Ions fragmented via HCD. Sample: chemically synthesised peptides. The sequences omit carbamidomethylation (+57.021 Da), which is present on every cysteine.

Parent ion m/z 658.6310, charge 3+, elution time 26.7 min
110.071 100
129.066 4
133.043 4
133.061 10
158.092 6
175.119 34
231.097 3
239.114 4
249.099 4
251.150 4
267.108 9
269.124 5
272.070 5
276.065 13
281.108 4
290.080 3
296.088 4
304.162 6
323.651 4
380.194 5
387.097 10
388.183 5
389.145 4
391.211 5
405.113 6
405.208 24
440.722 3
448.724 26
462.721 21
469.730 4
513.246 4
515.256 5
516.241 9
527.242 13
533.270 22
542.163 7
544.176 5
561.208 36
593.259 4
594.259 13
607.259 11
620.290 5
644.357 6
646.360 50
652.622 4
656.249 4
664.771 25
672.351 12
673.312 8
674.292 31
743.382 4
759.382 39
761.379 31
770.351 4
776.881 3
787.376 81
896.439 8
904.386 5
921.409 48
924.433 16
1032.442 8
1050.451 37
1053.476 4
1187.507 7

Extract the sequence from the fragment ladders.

From precursor m/z 658.6310 and charge 3+, the neutral mass comes to 1972.871 Da.

y ladder as read from the C-terminus, with water plus a proton (19.018) as the base:
y1 175.119: +156.101 = R
y2 304.162: +129.043 = E
y3 405.208: +101.046 = T
y4 533.270: +128.062 = Q
y6 761.379: +228.109 = possibly D + L/I, or E + V, or M + P (order not shown)
y7 921.409: +160.030 = C(+57.02)
y8 1050.451: +129.042 = E
y9 1187.507: +137.056 = H
Going from the last y ion to the whole peptide (MH+): 786.37 = unidentified residues

b series, read from the N-terminus, starting from a proton (1.007):
b2 276.065: +275.058 = possibly C(+57.02) + D (order not shown)
b4 561.208: +285.143 = possibly E + R, or V + W (order not shown)
b5 674.292: +113.084 = L/I
b6 787.376: +113.084 = L/I
b7 924.433: +137.057 = H
b8 1053.476: +129.043 = E

Result: (275.058 Da)(285.143 Da)LLHEC(228.109 Da)QTER, incomplete where a mass is shown. L is written for L/I.

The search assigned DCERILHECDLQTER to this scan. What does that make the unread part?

The gap of 275.058 is DC(cam), calculated 275.058.
The gap of 285.143 is ER, calculated 285.144.
The gap of 228.109 is DL, calculated 228.111.
Its calculated mass is 1972.873 Da, and the precursor gives 1972.871.

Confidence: almost certain, 99%
Marked peaks: imm H 110.071 | imm C(cam) 133.043 | y1-NH3 158.092 | y1 175.119 | int TE 231.097 | int HE-CO 239.114 | int HE-H2O 249.099 | int LH 251.150 | int HE 267.108 | int CE-H2O 272.070 | b2 276.065 | b4++ 281.108 | int CE 290.080 | y2 304.162 | int LHE 380.194 | b3-H2O 387.097 | y3-NH3 388.183 | y3 405.208 | b7++ 462.721 | y4-H2O 515.256 | y4-NH3 516.241 | b8++ 527.242 | y4 533.270 | int HECD 542.163 | b4 561.208 | y9++ 594.259 | b9++ 607.259 | y14+++ 620.290 | precursor-H2O+++ 652.622 | b10++ 664.771 | b5 674.292 | a6 759.382 | y6 761.379 | b6-NH3 770.351 | y12-NH3++ 776.881 | b6 787.376 | a7 896.439 | y7-NH3 904.386 | y7 921.409 | b7 924.433 | y8-H2O 1032.442 | y8 1050.451 | b8 1053.476 | y9 1187.507